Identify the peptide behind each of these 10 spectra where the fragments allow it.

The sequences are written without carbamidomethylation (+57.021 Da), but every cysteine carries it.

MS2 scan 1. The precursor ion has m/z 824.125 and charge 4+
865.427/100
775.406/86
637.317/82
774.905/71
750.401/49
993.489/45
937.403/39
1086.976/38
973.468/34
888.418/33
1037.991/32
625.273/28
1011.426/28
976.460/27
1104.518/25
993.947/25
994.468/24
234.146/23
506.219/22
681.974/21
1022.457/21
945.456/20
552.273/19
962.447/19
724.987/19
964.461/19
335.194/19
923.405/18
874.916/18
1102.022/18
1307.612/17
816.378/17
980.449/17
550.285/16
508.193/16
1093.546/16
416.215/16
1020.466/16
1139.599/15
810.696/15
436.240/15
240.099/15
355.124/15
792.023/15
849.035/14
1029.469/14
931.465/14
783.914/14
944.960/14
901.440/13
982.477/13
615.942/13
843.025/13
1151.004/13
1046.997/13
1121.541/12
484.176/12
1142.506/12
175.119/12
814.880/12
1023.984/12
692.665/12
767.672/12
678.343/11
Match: DSGSHSQSRS[Phospho]PGRPTQGALGEQQDLSNTTSK (0.45); else DSGSHS[Phospho]QSRSPGRPTQGALGEQQDLSNTTSK (0.15); else DSGSHSQS[Phospho]RSPGRPTQGALGEQQDLSNTTSK (0.15); else DS[Phospho]GSHSQSRSPGRPTQGALGEQQDLSNTTSK (0.10)
The peaks do not settle the modification site.
Explained peaks (first sequence):
865.427: y8
637.317: y6
750.401: y7
993.489: y9
937.403: b18^2
1086.976: b21^2
973.468: b20-H3PO4^2
888.418: b18-H3PO4^2
1037.991: b21-H3PO4^2
625.273: b18^3
1011.426: b10-H3PO4
976.460: y9-NH3
1104.518: y10-NH3
993.947: b19^2
234.146: y2
506.219: b14^3
681.974: b20^3
1022.457: b20^2
945.456: b19-H3PO4^2 isotope
552.273: y10-H2O^2
724.987: b21^3
335.194: y3
1102.022: b22-H3PO4^2
1307.612: y12
550.285: y5
508.193: int(SRS[Phospho]P)
416.215: int(LSNT)
436.240: y4
944.960: b19-H3PO4^2
1151.004: b22^2
1121.541: y10
484.176: b5
767.672: b22^3

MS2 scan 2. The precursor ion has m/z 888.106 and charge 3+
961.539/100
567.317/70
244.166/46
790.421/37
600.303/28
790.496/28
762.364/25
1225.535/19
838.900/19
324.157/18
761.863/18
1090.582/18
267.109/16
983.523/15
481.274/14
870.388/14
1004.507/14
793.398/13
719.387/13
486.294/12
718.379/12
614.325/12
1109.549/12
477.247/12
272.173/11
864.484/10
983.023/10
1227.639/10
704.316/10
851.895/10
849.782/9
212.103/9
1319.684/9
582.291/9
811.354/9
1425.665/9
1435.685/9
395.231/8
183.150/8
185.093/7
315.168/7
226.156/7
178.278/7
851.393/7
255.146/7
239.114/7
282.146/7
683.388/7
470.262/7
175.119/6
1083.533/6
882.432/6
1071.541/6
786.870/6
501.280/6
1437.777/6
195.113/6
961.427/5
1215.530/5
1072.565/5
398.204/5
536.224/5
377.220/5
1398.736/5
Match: no confident match

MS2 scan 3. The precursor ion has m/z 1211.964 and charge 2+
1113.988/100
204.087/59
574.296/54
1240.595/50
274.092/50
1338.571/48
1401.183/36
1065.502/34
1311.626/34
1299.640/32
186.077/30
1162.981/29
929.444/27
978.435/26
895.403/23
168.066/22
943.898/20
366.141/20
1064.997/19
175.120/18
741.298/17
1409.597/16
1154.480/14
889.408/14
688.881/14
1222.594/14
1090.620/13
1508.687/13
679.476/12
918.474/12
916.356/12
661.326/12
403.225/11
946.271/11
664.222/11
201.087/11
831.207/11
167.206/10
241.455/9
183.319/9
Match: unassigned

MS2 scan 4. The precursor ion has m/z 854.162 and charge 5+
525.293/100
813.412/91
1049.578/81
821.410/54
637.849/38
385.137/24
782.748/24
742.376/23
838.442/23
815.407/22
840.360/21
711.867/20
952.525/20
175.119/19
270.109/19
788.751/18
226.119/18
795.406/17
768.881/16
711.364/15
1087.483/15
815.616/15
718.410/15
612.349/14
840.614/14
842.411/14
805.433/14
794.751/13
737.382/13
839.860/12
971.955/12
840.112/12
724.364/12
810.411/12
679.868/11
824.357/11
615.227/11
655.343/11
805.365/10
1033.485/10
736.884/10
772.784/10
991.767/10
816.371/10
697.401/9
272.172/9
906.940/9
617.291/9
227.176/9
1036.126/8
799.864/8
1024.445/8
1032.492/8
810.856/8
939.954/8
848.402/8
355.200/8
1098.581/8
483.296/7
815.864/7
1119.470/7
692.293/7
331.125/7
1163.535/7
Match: no peptide assigned

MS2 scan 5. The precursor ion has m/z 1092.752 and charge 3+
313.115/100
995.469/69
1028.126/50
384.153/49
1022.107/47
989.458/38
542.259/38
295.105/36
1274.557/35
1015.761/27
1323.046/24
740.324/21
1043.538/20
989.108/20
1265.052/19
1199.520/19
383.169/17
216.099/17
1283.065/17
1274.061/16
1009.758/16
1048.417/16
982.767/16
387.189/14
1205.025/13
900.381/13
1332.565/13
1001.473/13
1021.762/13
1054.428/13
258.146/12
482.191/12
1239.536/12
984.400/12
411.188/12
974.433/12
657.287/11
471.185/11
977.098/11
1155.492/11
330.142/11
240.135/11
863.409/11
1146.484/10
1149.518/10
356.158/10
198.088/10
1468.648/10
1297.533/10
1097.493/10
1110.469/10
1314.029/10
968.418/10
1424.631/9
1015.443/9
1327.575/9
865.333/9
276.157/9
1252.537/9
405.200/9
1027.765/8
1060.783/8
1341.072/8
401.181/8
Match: QSNASS[Phospho]DVEVEEKETS[Phospho]VSKEDT[Phospho]DHEEK (0.45); else QSNASS[Phospho]DVEVEEKET[Phospho]SVSKEDT[Phospho]DHEEK (0.20); else QSNAS[Phospho]SDVEVEEKETS[Phospho]VSKEDT[Phospho]DHEEK (0.10); else QSNAS[Phospho]SDVEVEEKET[Phospho]SVSKEDT[Phospho]DHEEK (0.05)
The peaks do not settle the modification site.
Explained peaks (first sequence):
313.115: b3-NH3
384.153: b4-NH3
542.259: y4
740.324: y6-H3PO4
1199.520: y10-H3PO4
383.169: b4-H2O
216.099: b2
387.189: y3-H2O
1205.025: y20-H3PO4^2
900.381: b9-H3PO4
258.146: y2-H2O
984.400: y8-H3PO4
657.287: y5
471.185: b5-NH3
1155.492: y19-H3PO4^2
330.142: b3
198.088: b2-H2O
276.157: y2
405.200: y3
401.181: b4

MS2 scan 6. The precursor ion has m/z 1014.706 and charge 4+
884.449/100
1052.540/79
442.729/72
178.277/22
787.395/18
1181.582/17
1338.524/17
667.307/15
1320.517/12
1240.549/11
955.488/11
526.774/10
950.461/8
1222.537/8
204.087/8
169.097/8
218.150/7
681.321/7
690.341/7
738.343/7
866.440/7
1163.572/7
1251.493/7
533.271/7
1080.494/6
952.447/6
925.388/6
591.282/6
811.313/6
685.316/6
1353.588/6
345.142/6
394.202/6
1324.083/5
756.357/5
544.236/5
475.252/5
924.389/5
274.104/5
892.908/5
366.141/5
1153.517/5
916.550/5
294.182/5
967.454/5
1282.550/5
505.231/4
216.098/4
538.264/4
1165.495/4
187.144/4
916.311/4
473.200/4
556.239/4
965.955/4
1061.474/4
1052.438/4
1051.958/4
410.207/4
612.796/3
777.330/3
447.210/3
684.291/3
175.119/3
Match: no reliable match

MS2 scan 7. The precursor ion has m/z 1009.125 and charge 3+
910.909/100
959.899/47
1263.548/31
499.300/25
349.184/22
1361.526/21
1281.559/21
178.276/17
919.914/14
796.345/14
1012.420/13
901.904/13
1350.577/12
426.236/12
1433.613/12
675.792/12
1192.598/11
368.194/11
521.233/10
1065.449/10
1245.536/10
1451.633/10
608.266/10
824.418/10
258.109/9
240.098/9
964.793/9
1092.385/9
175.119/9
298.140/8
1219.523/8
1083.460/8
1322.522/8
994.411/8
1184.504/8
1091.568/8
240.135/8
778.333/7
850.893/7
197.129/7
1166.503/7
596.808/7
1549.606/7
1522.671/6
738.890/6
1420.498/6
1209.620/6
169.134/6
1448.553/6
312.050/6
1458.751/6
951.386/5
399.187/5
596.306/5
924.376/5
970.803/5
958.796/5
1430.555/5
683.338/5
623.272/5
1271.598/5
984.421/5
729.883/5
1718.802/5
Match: QEKPAEKPAETPVATS[Phospho]PTATDSTSGDSSR (0.80); else QEKPAEKPAETPVATSPT[Phospho]ATDSTSGDSSR (0.10); else QEKPAEKPAETPVATSPTAT[Phospho]DSTSGDSSR (0.05)
The peaks do not settle the modification site.
Explained peaks (first sequence):
1263.548: y13-H2O
349.184: y3
1281.559: y13
796.345: y8
1012.420: y10
1350.577: y14-H3PO4
426.236: int(EKPA)
675.792: y14-H3PO4^2
1192.598: b11-NH3
368.194: b3-H2O
521.233: y5
1065.449: y11-H2O
1451.633: y15-H3PO4
608.266: y6
258.109: b2
240.098: b2-H2O
175.119: y1
298.140: int(PAE)
1083.460: y11
994.411: y10-H2O
1184.504: y12
778.333: y8-H2O
197.129: int(PV)
1166.503: y12-H2O
596.808: b11-H2O^2 isotope
1549.606: y15
1522.671: y16-H3PO4
738.890: b14^2
1209.620: b11
169.134: int(PV-CO)
1448.553: y14
1458.751: b14-H2O
399.187: int(PAET)
596.306: b11-H2O^2
1430.555: y14-H2O
683.338: b6
1271.598: y26-H3PO4^2
729.883: b14-H2O^2
1718.802: y18-H3PO4

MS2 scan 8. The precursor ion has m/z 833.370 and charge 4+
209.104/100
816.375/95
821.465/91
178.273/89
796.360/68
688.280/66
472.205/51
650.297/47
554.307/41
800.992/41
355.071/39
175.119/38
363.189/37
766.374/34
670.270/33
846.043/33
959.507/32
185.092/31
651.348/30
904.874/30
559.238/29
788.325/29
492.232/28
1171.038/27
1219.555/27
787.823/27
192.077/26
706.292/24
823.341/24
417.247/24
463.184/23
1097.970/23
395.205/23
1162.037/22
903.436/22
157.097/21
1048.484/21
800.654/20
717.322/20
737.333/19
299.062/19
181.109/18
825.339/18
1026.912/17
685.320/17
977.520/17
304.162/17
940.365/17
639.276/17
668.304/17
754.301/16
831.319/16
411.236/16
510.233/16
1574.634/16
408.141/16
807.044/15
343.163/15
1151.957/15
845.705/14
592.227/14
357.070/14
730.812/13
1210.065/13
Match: none found

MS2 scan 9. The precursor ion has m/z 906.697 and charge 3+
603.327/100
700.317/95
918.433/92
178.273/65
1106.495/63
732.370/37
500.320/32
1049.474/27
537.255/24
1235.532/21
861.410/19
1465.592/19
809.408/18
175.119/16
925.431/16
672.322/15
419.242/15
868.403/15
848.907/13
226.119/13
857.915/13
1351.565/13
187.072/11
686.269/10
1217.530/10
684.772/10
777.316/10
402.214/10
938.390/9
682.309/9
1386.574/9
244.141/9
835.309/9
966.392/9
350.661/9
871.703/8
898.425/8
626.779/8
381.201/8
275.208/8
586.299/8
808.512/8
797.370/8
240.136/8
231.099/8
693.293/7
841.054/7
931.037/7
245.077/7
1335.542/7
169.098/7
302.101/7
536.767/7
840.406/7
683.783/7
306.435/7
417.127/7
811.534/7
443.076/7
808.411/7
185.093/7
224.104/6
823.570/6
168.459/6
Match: SRHSS[Phospho]YPAGTEDDEGMGEEPSPFR (0.55); else SRHS[Phospho]SYPAGTEDDEGMGEEPSPFR (0.40)
The peaks do not settle the modification site.
Explained peaks (first sequence):
603.327: y5
700.317: b6-H3PO4
918.433: y8
1106.495: y10
732.370: y6
1049.474: y9
537.255: b5-H3PO4
1235.532: y11
861.410: y7
1465.592: y13
175.119: y1
925.431: b9-H3PO4
419.242: y3
868.403: b8-H3PO4
226.119: int(PAG)
187.072: int(EG)
1217.530: y11-H2O
684.772: b12^2
402.214: y3-NH3
938.390: a8
244.141: b2
835.309: b15^2
966.392: b8
350.661: b6-H3PO4^2
381.201: b3
586.299: y5-NH3
797.370: b7-H3PO4
231.099: int(TE)
693.293: b13-H3PO4^2
245.077: int(ED)
169.098: int(PA)
302.101: int(DEG)
417.127: int(DDEG)
185.093: int(PS)

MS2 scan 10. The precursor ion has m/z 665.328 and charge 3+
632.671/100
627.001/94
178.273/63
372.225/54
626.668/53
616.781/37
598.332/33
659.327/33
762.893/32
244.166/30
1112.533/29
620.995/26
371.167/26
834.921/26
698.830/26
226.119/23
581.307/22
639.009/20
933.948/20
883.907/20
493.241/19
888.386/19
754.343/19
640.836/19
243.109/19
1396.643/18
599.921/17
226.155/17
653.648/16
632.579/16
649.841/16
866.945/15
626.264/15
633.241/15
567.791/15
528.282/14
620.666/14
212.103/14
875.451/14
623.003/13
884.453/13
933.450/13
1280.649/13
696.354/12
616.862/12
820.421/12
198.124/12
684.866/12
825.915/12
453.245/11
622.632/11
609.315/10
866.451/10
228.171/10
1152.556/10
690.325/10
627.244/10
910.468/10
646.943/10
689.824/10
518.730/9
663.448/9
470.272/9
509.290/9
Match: KVNQQPNTSDKKSS[Phospho]PQK (0.90); else KVNQQPNTSDKKS[Phospho]SPQK (0.10)
The peaks do not settle the modification site.
Explained peaks (first sequence):
632.671: p-H3PO4^3
372.225: y3
598.332: b5
659.327: p-H2O^3
762.893: b14-H3PO4^2
1112.533: b10
371.167: int(NQQ)
834.921: y15-H3PO4^2
698.830: y12^2
226.119: int(QP)
581.307: b5-NH3
933.948: y16^2 isotope
883.907: y15^2
754.343: y6
243.109: int(NQ)
1396.643: y12
649.841: y12-H3PO4^2
528.282: y5-H3PO4
212.103: int(PN)
875.451: b16-H3PO4^2
884.453: y16-H3PO4^2
933.450: y16^2
198.124: int(QP-CO)
684.866: b12^2
453.245: b4-NH3
622.632: y16^3
228.171: b2
690.325: y12-H2O^2 isotope
910.468: b8
689.824: y12-H2O^2
470.272: b4

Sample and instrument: Organisms in this study: Saccharomyces cerevisiae and Homo sapiens. Run on Orbitrap Fusion Lumos.